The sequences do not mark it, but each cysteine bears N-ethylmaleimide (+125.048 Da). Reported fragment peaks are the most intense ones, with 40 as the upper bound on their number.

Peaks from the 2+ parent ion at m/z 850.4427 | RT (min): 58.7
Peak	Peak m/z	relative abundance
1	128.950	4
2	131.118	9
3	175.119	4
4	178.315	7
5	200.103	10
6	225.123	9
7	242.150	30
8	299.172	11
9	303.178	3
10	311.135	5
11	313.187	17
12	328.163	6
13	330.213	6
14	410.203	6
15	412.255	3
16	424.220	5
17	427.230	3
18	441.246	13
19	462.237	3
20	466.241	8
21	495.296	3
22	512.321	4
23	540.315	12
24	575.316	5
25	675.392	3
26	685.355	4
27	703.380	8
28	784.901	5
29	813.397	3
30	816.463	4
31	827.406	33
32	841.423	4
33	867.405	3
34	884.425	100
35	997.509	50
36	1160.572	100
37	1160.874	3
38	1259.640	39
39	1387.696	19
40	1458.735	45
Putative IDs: {"LQAQVYLGPTYYQR": 0.99}
Error: -1.2 ppm
Intensity explained: 89%
Measured neutral mass: 1698.871 Da
Peak assignments:
884.425: y7
1160.572: y9
997.509: y8
1458.735: y12
1259.640: y10
827.406: y6
242.150: b2
1387.696: y11
313.187: b3
441.246: b4
540.315: b5
299.172: internal AQV
200.103: internal QA
225.123: b2-NH3
466.241: y3
703.380: b6
328.163: internal QAQ
784.901: y13-H2O(2+)
424.220: b4-NH3
175.119: y1
512.321: a5
816.463: b7
462.237: internal AQVY
867.405: y7-NH3
427.230: internal QAQV
303.178: y2

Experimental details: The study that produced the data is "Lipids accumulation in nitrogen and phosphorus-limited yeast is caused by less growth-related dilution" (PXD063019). The study covers Yarrowia lipolytica and Rhodotorula toruloides. Sample conditions: strain: IFO0880; material: cells; method: label-free data-dependent acquisition, Orbitrap Fusion Lumos. Proteolytic enzyme: trypsin. The data were collected using HCD fragmentation.